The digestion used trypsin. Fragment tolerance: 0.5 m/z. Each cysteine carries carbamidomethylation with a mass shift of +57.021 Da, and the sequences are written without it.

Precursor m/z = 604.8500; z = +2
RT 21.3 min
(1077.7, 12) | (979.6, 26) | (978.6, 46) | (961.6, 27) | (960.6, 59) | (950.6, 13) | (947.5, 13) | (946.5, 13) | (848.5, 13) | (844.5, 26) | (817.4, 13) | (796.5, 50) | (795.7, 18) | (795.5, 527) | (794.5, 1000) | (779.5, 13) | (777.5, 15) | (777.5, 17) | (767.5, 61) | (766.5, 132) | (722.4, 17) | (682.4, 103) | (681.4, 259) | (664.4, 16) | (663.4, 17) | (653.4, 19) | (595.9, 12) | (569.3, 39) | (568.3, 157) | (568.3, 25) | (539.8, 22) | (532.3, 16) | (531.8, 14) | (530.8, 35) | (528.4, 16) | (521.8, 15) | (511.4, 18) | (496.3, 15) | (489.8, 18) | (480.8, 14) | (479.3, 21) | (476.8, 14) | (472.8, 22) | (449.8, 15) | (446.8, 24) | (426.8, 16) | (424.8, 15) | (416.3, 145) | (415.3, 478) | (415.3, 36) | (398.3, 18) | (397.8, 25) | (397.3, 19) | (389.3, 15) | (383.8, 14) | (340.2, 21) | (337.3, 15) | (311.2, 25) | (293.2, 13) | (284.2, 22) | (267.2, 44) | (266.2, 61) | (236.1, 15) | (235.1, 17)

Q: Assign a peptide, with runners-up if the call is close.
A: QRPADLIPSVL
Estimated probability: 99%

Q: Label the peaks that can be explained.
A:
397.8	b7++
415.3	y4
416.3	y4 isotope
568.3	b5
569.3	b5 isotope
681.4	b6
682.4	b6 isotope
766.5	a7
794.5	b7
795.5	b7 isotope
960.6	b9-H2O
978.6	b9
979.6	b9 isotope